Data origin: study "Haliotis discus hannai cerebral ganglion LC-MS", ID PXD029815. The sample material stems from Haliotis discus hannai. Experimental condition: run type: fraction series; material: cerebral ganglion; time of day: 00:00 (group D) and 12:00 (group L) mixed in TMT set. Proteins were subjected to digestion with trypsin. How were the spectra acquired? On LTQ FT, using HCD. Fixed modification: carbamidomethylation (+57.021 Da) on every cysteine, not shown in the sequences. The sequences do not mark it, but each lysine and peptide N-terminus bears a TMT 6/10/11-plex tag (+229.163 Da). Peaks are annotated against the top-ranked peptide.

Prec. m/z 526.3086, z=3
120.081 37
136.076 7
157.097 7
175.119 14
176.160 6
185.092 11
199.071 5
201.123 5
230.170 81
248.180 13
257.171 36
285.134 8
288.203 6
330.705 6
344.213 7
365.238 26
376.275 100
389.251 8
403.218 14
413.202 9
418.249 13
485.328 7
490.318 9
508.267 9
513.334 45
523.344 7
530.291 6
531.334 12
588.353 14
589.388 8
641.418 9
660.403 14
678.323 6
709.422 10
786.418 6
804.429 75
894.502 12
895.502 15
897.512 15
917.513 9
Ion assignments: 120.081 [imm. F]; 201.123 [SL internal]; 230.170 [cleaved tag]; 257.171 [y2++]; 285.134 [FH internal]; 330.705 [y3++]; 376.275 [y1+]; 418.249 [b2+]; 513.334 [y2+]; 531.334 [b3+]; 588.353 [b4+]; 660.403 [y3+]; 786.418 [b6-H2O+]; 804.429 [b6+]; 917.513 [b7+]
Leading candidate: TSLGTDIFHK
Confidence in the match: 0.99
Modified residues: only the fixed ones | Explained intensity: 65% | Cleavages seen: 7 of 9 | Protein match: Hemocyanin type 1 (A0A7R6RYX0) | Residues: 1239-1248 | Specificity: one end was not made by the enzyme